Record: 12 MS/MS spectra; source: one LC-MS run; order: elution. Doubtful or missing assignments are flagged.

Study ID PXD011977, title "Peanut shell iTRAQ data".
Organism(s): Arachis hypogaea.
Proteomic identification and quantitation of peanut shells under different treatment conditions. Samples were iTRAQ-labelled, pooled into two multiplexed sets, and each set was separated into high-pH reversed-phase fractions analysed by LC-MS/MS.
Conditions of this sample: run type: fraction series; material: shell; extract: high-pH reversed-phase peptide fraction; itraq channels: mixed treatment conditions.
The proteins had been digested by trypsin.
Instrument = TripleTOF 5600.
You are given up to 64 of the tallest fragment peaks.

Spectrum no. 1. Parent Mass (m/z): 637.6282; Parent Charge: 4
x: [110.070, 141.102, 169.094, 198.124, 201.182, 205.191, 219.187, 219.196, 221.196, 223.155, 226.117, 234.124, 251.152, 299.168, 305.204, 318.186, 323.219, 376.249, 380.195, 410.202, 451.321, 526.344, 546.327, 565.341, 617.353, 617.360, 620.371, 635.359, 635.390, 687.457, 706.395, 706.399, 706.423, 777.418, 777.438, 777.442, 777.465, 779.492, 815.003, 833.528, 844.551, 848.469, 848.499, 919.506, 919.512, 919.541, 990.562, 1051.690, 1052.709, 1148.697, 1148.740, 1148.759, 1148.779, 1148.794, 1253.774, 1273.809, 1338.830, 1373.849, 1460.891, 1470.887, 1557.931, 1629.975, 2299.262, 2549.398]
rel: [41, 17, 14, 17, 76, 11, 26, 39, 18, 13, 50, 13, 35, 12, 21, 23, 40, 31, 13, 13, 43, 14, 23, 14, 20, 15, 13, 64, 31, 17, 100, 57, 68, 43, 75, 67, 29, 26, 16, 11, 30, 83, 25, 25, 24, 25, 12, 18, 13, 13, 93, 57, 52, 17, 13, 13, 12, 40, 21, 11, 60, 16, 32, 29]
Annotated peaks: y1 +K[iTRAQ8plex] 451.321 | y4 +PAK[iTRAQ8plex] 1051.690 | y5 +P 1148.759 | y7 +PQ 1373.849 | y8 +S 1460.891 | y9 +P 1557.931 | y9^2+ 779.492 | y10^2+ +A 815.003 | b1 +[iTRAQ8plex]-A 376.249 | b4 +TSA 635.359 | b5 +A 706.399 | b6 +A 777.442 | b7 +A 848.469 | b8 +A 919.512 | b9 +A 990.562 | b3-H2O 546.327 | b4-H2O 617.353 | int. PSPQ 410.202
Possible identities:
1) [iTRAQ8plex]-ATSAAAAAAPSPQPPAK[iTRAQ8plex]K[iTRAQ8plex] - 99%

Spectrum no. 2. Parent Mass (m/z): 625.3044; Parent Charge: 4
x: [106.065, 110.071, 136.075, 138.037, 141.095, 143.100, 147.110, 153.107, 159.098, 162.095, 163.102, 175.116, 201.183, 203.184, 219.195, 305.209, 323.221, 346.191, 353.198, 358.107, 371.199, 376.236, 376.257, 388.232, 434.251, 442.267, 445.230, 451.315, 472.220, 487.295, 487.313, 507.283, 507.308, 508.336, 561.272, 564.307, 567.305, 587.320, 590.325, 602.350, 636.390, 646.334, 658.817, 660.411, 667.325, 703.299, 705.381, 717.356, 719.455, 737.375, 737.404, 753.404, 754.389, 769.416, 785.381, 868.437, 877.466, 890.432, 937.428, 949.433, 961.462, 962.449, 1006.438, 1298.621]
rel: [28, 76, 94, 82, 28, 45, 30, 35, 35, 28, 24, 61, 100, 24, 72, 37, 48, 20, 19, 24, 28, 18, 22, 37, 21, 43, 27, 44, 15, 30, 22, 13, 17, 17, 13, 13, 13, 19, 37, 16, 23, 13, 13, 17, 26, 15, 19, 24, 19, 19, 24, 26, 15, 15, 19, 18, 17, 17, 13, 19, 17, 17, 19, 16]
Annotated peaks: y1 +R 175.116 | y4 +GGV 388.232 | y5 +V 487.295 | y7 +DD 717.356 | y9 +GY 937.428 | b3 +[iTRAQ8plex]-RED 705.381 | b3^2+ 353.198 | b8^2+ 667.325 | b8^3+ 445.230 | y4-NH3 371.199 | b8-NH3^2+ 658.817 | Y immonium 136.075 | whole tag 305.209
Possible identities:
1) [iTRAQ8plex]-REDEN[Deamidated]RLDEVGYDDVGGVR - 45%

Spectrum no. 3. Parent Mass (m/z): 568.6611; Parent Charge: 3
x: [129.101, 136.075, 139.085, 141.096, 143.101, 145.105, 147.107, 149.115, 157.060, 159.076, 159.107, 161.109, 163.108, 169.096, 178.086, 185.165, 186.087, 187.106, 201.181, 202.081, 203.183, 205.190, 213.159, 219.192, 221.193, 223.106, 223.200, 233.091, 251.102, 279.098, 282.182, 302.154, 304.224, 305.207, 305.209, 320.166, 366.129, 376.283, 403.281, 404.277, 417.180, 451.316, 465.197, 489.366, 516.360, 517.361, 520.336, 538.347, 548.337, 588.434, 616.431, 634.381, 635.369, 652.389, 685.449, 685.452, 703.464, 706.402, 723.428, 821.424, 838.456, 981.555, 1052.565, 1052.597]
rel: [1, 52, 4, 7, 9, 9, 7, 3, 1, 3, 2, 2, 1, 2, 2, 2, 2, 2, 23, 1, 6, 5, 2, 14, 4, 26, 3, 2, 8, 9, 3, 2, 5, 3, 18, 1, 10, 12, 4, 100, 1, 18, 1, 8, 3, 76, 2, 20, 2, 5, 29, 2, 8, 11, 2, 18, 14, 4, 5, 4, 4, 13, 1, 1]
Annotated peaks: y1 +K[iTRAQ8plex] 451.316 | y2 +S 538.347 | y3 +N 652.389 | y4 +A 723.428 | y5 +D 838.456 | b1 +[iTRAQ8plex]-V 404.277 | b2 +L 517.361 | b3 +V 616.431 | b4 +S 703.464 | b6 +YD 981.555 | b7 +A 1052.597 | y2-H2O 520.336 | y3-H2O 634.381 | y3-NH3 635.369 | y4-NH3 706.402 | y5-NH3 821.424 | b4-H2O 685.452 | a1 376.283 | a2 489.366 | a3 588.434 | int. VS-H2O 169.096 | int. LV-CO 185.165 | int. AN 186.087 | int. VS 187.106 | int. NS 202.081 | int. LV 213.159 | int. SY-CO 223.106 | int. SY-H2O 233.091 | int. SY 251.102 | int. YD 279.098 | int. SYD 366.129 | int. VSYD 465.197 | Y immonium 136.075 | whole tag 305.209
Possible identities:
1) [iTRAQ8plex]-VLVSYDANSK[iTRAQ8plex] - 99%

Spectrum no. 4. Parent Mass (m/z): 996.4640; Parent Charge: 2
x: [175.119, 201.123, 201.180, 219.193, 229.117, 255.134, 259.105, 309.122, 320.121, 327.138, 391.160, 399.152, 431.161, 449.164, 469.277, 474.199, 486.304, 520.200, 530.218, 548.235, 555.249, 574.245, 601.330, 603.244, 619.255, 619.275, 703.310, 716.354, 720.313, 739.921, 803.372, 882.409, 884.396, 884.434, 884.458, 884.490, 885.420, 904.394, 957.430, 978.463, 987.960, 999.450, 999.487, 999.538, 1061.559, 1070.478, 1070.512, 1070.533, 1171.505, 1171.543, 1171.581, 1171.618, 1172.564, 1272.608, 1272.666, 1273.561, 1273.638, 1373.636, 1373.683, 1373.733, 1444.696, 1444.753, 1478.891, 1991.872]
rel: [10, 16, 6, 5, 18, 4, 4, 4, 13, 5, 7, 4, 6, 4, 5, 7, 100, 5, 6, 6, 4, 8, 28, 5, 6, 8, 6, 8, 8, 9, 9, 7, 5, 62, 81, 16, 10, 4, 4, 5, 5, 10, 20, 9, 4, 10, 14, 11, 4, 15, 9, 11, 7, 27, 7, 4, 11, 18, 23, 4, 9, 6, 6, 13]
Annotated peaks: y1 +R 175.119 | y4 +PTI 486.304 | y5 +D 601.330 | y6 +D 716.354 | y8 +PA 884.458 | y9 +D 999.487 | y10 +A 1070.512 | y11 +T 1171.543 | y12 +T 1272.608 | y13 +T 1373.636 | y14 +A 1444.696 | y17^2+ +FGD 882.409 | b2 +VE 229.117 | b5 +FGD 548.235 | b6 +A 619.275 | b7 +T 720.313 | y4-NH3 469.277 | b5-H2O 530.218 | b8-H2O 803.372 | b9-H2O 904.394 | a2 201.123 | prec-NH3^2+ 987.960 | int. FGDA 391.160 | int. DPAD 399.152 | int. EFGD 449.164
Possible identities:
1) VEFGDATTTADPADDPTIR - 99%

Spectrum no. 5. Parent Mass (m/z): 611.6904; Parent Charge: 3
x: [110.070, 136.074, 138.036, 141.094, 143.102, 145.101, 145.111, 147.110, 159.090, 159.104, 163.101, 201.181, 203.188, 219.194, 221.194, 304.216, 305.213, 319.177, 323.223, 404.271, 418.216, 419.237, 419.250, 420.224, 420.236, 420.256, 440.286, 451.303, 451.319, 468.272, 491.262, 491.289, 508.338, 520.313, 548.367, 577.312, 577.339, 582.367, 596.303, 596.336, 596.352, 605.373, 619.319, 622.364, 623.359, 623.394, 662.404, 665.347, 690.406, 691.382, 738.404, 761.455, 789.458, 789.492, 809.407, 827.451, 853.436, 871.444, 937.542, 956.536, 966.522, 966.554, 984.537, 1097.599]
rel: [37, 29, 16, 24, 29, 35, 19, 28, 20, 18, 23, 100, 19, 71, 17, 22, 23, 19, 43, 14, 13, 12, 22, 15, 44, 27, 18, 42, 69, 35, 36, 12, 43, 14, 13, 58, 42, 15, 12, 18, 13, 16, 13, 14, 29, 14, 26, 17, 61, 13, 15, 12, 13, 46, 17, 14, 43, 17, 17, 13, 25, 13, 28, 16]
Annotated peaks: y1 +K[iTRAQ8plex] 451.319 | y2 +G 508.338 | y3 +N[Deamidated] 623.359 | b1 +[iTRAQ8plex]-Y 468.272 | b2 +Q 596.336 | b5 +STS 871.444 | b6 +L 984.537 | b7 +L 1097.599 | b3-H2O 665.347 | b5-H2O 853.436 | b6-H2O 966.522 | a1 440.286 | a6 956.536 | Y immonium 136.074 | whole tag 305.213
Possible identities:
1) [iTRAQ8plex]-YQSTSLLLN[Deamidated]GK[iTRAQ8plex] - 98%

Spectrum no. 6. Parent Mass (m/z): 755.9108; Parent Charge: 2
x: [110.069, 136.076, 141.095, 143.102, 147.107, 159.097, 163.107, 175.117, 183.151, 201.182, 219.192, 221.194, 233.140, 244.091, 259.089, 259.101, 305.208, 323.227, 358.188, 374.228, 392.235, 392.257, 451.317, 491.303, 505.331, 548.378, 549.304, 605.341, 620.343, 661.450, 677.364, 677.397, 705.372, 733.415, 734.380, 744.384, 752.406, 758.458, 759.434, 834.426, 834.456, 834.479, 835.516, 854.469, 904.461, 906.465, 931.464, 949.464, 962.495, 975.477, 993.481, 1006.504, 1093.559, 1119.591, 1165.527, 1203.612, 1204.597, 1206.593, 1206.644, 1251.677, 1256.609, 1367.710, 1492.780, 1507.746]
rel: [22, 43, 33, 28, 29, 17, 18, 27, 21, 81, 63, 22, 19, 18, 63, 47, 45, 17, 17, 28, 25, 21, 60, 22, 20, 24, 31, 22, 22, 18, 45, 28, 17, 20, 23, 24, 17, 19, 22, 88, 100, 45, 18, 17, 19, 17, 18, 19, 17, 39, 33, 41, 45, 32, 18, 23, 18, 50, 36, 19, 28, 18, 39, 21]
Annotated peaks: y1 +R 175.117 | y4 +FLN 549.304 | y7 +GVQ[Deamidated] 834.456 | y8 +N[Deamidated] 949.464 | y9 +G 1006.504 | y10 +I 1119.591 | b1 +[iTRAQ8plex]-S 392.235 | b2 +I 505.331 | b4 +GN[Deamidated] 677.364 | b5 +G 734.380 | b7 +VQ[Deamidated] 962.495 | whole tag 305.208
Possible identities:
1) [iTRAQ8plex]-SIGN[Deamidated]GVQ[Deamidated]FLNR - 98%

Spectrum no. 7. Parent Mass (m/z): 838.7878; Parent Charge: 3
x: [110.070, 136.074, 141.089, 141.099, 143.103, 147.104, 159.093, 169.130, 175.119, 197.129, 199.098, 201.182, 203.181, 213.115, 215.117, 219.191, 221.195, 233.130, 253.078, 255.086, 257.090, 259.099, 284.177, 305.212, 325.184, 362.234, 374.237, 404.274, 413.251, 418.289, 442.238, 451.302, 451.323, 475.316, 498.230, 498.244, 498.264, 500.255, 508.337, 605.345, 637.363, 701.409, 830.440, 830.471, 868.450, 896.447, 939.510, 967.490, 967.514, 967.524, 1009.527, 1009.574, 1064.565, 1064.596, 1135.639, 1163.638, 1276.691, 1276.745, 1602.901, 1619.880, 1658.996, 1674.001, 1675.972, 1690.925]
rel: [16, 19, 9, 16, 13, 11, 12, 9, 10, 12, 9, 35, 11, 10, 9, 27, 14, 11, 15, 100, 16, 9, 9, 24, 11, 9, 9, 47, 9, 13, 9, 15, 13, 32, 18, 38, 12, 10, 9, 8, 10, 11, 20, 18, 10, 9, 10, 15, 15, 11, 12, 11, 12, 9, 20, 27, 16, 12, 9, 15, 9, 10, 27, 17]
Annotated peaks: y1 +K[iTRAQ8plex] 451.323 | y2 +G 508.337 | y7 1064.596 | y8 +V 1163.638 | b5 896.447 | b6 +L 1009.527 | y3-NH3 605.345 | a5 868.450 | Y immonium 136.074 | whole tag 305.212
Possible identities:
1) [iTRAQ8plex]-ANDQYLPPFVIVDDNGK[iTRAQ8plex] with an M+1 precursor - 60%

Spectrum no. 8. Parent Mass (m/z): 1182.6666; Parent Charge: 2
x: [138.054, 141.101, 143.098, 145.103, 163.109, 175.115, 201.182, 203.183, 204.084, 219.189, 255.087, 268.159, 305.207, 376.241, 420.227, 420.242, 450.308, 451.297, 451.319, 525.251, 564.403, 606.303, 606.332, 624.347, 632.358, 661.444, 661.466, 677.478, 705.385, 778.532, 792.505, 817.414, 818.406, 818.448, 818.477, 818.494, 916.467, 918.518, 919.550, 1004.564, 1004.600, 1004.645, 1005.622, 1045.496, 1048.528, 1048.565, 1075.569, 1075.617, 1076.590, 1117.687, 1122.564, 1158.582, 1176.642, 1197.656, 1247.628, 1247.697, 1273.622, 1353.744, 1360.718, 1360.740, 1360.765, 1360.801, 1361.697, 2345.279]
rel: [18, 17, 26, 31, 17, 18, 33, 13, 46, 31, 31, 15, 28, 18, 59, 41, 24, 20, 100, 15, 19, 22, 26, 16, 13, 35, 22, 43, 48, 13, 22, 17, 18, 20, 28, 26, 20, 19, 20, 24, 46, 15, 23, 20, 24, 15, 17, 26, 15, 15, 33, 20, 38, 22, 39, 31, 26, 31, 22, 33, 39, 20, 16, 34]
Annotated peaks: y1 +K[iTRAQ8plex] 451.319 | y2 +L 564.403 | y3 +L 677.478 | y4 +D 792.505 | y6 +PN[Deamidated] 1004.600 | y7 +L 1117.687 | b1 +[iTRAQ8plex]-D 420.242 | b3 +WV 705.385 | b4 +L 818.477 | b6 +TE 1048.565 | b7 +Q 1176.642 | b9 +AL 1360.740
Possible identities:
1) [iTRAQ8plex]-DWVLTEQALPN[Deamidated]DLLK[iTRAQ8plex] - 98%

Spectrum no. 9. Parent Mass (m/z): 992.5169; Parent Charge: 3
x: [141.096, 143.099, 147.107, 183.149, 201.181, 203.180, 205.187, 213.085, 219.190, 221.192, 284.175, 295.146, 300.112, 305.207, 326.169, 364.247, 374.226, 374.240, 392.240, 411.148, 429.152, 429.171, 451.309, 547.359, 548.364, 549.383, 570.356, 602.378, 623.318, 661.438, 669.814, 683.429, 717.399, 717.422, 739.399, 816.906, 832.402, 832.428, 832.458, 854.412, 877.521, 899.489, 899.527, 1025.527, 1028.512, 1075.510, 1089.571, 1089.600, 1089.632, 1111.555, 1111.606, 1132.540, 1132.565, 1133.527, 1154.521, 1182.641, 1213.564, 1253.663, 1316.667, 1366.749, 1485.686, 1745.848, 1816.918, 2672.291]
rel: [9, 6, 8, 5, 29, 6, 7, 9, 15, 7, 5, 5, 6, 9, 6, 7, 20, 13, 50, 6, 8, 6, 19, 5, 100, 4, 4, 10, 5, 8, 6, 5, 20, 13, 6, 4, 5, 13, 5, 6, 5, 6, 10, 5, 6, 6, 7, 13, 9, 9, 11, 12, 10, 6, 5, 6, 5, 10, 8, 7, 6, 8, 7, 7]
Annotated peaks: y1 +K[iTRAQ8plex] 451.309 | y2 +P 548.364 | y5 +SE[Cation:Na]I 899.527 | y7 +PD 1111.606 | y8 +A 1182.641 | y9 +A 1253.663 | y10 +I 1366.749 | b1 +[iTRAQ8plex]-S 392.240 | b3 +PI 602.378 | b4 +D 717.399 | a1 364.247 | int. PID 326.169
Possible identities:
1) [iTRAQ8plex]-SPIDNGADGIAFFIAAPDSEIPK[iTRAQ8plex] with a sodium ion in place of a proton (+21.982 Da); the site is not settled - 40%

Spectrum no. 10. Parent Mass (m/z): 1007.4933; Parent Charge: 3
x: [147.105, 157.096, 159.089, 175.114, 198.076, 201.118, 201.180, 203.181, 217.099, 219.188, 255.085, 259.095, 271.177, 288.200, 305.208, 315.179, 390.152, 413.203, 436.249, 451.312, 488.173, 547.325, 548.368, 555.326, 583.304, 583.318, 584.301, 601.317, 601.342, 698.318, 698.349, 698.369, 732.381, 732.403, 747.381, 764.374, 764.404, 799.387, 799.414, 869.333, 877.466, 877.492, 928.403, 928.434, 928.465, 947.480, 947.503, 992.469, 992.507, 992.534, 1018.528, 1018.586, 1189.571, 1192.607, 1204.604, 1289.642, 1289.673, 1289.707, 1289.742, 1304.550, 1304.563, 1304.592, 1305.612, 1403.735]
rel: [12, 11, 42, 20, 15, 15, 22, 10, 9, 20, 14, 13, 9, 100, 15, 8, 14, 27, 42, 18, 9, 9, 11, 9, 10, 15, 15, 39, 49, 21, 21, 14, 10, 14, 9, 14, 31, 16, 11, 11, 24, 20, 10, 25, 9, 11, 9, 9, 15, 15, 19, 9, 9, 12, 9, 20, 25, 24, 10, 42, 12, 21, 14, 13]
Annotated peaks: y2 +LR 288.200 | y5 +PTD 601.342 | y6 +Y 764.404 | y7 +L 877.466 | y8 +D 992.507 | y10 +SL 1192.607 | y11 +P 1289.673 | y12 +N 1403.735 | b1 +[iTRAQ8plex]-M 436.249 | b2 +F 583.318 | b3 +N[Deamidated] 698.349 | b4 +T 799.387 | b5 +E 928.434 | b7 +FN 1189.571 | b8 +D 1304.563 | y2-NH3 271.177 | y5-NH3 584.301 | y6-NH3 747.381 | a2 555.326 | int. PSLD 413.203 | whole tag 305.208
Possible identities:
1) [iTRAQ8plex]-MFN[Deamidated]TEFNDIAENPSLDLYPTDLR - 98%

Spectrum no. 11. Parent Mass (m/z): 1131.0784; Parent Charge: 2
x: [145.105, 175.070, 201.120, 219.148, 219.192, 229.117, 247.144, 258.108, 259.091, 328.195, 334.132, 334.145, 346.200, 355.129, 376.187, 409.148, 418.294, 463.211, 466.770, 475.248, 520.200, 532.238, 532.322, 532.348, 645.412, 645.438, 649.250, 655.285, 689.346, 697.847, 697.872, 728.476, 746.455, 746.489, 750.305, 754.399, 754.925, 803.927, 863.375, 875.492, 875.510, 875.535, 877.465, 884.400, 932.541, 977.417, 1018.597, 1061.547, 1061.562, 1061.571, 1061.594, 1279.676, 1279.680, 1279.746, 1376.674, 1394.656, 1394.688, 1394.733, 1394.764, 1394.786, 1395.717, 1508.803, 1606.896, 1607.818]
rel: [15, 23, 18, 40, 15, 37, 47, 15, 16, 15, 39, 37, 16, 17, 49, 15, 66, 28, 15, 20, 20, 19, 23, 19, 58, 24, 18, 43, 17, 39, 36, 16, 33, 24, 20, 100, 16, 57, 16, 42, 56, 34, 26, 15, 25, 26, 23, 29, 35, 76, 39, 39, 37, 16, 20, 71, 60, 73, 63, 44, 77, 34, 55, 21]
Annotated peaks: y4 409.148 | y6 +FV 655.285 | b1 +[iTRAQ8plex]-L 418.294 | b2 +N 532.348 | b3 +L 645.412 | b4 +T 746.455 | b5 +E 875.510 | b6 +G 932.541 | b7 +E 1061.571 | b9 +AF 1279.680 | b10 +D 1394.688 | y2-H2O 175.070 | b10-H2O 1376.674 | int. GEA 258.108 | int. FDI 376.187
Possible identities:
1) [iTRAQ8plex]-LNLTEGEAFDIVFVESSS - 99%

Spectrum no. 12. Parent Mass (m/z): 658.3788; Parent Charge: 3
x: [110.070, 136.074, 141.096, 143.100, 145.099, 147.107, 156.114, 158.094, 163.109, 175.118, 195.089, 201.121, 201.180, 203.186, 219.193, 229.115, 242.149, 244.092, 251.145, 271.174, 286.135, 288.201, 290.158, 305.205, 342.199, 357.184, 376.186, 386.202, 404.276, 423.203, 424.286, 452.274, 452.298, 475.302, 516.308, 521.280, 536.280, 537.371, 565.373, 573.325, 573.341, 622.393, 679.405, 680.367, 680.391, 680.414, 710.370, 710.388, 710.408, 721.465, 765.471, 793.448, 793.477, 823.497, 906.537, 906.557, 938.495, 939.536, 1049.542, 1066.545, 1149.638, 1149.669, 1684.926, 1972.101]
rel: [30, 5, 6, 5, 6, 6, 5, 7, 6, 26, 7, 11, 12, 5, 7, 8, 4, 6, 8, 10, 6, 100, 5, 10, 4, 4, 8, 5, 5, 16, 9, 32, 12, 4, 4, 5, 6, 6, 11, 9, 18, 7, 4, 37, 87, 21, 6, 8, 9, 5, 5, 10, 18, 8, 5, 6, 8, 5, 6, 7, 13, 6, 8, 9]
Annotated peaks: y1 +R 175.118 | y2 +I 288.201 | y4 +LD 516.308 | y5 +G 573.341 | y6 +H 710.388 | y8 +DL 938.495 | y9 +Q 1066.545 | b1 +[iTRAQ8plex]-F 452.274 | b2 +L 565.373 | b3 +D 680.391 | b4 +I 793.477 | b5 +L 906.557 | b7 +QD 1149.638 | b12 1684.926 | y1-NH3 158.094 | y2-NH3 271.174 | y3-NH3 386.202 | y9-NH3 1049.542 | a1 424.286 | a2 537.371 | prec 1972.101 | int. LD-CO 201.121 | int. LD 229.115 | int. LQ 242.149 | int. QD 244.092 | int. GLD 286.135 | int. LDI 342.199 | H immonium 110.070
Possible identities:
1) [iTRAQ8plex]-FLDILQDLHGLDIR with an M+1 precursor - 99%